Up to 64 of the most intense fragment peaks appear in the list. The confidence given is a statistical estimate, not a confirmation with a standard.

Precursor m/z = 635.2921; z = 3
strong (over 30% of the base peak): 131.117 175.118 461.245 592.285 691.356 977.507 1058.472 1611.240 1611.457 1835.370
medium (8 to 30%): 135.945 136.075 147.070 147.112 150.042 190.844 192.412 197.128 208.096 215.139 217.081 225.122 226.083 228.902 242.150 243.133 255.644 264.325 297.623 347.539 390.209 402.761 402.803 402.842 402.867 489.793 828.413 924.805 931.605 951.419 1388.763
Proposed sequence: LQSELEDM[+15.9949]NHVMASQR, highly likely, 90%
Modified residues: oxidation on M8; Molecular formula: C76H126N24O29S2; Residues whose order the peaks leave open: L1-Q2, S3-N9, S14-Q15
Interpreted peaks: y1 175.118, b2-17 225.122, b2 242.150, y3 390.209, y4 461.245, y5 592.285, y6 691.356, y7 828.413

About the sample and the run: Sample from Schistosoma mansoni. Conditions of this sample: material: esophageal fragment of adult worm; time: adult, 45 days after mouse infection. The proteins had been digested by trypsin. Data were collected on Q Exactive HF.